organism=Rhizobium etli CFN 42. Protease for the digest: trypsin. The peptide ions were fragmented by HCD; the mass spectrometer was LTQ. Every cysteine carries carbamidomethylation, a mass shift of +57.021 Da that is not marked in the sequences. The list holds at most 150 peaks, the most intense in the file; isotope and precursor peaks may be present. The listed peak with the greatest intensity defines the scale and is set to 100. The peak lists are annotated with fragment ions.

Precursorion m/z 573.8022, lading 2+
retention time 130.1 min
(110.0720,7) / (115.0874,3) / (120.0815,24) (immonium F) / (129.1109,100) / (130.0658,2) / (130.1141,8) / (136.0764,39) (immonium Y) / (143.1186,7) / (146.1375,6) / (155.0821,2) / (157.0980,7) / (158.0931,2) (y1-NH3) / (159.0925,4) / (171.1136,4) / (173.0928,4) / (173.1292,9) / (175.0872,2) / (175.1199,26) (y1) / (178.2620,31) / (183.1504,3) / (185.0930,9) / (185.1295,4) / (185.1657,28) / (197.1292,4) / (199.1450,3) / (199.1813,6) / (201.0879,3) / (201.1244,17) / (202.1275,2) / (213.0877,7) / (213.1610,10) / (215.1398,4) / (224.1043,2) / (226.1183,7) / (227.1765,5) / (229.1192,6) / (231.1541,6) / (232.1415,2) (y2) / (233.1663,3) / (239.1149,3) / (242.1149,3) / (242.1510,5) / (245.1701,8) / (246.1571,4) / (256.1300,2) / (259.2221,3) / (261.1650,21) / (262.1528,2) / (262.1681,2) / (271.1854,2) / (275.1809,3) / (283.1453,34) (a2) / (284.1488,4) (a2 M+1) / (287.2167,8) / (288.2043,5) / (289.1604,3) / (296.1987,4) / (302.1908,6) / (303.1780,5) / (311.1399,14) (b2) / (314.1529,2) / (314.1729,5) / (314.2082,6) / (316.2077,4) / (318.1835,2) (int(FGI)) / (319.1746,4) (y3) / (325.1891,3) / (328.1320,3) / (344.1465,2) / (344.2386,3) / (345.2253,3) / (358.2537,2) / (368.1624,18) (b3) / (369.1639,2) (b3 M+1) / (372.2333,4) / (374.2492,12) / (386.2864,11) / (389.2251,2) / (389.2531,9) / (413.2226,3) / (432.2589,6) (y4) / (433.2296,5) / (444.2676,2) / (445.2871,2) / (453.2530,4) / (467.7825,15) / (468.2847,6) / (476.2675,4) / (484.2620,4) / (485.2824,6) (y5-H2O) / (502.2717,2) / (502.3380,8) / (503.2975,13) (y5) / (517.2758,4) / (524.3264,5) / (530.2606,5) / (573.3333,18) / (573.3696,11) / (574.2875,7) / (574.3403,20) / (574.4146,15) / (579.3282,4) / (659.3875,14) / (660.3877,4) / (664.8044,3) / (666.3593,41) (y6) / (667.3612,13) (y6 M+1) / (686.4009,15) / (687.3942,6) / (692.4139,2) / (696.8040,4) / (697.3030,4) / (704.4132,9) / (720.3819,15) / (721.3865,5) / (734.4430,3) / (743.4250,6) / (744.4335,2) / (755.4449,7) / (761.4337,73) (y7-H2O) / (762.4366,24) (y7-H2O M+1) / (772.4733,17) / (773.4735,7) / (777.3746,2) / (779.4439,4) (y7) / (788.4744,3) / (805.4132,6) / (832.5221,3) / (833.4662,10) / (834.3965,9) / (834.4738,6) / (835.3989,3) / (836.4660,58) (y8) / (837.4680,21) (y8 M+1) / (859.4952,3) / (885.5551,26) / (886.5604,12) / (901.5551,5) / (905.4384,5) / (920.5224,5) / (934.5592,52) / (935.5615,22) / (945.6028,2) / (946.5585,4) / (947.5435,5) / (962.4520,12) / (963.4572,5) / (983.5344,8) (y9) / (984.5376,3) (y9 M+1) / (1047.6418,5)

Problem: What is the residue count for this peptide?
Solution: It contains 10 residues.

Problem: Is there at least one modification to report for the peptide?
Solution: No reportable modification.

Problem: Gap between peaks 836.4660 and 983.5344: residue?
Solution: Measured gap 147.0684 versus residue mass 147.0684: a match to phenylalanine (F).

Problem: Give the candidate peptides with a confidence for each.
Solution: YFGIYALSGR
How sure: near certain
Next best: none in contention

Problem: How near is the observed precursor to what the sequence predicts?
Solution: The m/z calculates to 573.8007, so the error is +2.5 ppm.

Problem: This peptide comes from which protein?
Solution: Hypothetical conserved membrane protein (RHE_CH04106, Q2K2T7), residues 405 to 414.